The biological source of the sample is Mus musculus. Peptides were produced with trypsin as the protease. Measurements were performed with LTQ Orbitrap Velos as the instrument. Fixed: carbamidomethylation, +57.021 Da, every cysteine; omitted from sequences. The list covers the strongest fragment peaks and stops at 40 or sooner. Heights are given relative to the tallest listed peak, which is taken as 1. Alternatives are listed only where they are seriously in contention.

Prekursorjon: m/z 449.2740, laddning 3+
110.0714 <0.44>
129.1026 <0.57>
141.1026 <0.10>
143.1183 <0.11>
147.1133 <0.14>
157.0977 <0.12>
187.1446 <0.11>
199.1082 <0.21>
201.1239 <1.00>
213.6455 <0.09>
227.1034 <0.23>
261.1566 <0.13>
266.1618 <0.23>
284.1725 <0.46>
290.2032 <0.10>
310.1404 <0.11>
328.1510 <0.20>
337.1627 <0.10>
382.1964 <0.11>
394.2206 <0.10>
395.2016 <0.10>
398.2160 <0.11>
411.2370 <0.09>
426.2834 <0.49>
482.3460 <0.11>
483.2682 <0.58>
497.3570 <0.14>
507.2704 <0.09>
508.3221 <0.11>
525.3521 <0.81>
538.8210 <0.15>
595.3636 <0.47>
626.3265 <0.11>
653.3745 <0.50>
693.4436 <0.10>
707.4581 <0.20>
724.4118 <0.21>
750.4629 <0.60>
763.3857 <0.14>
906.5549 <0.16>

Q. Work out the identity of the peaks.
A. b4 = 525.3521 | b7 = 750.4629 | y4 = 483.2682 | a1 = 129.1026 | y6 = 653.3745 | b3 = 426.2834 | y11^2 = 595.3636 | y2 = 284.1725 | H immonium = 110.0714 | y2-H2O = 266.1618 | y7 = 724.4118 | y10^2 = 538.8210 | y1 = 147.1133 | a4 = 497.3570 | b1 = 157.0977 | b4-NH3 = 508.3221 | y3-H2O = 394.2206 | AQH internal = 337.1627 | b6 = 693.4436 | y3-NH3 = 395.2016 | y8^2 = 411.2370 | b3^2 = 213.6455

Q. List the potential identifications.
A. (carb)-LLRVPAGLAQHK, high

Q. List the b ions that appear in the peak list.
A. b1, b3, b4, b6 and b7.

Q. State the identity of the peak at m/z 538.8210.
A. Ion: y10^2. m/z: 538.8210. Corresponds to the last 10 residues (RVPAGLAQHK), charge 2+.

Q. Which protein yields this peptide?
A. Decorin (Dcn, P28654), residues 276 to 287.

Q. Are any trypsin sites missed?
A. n = 1; after R3.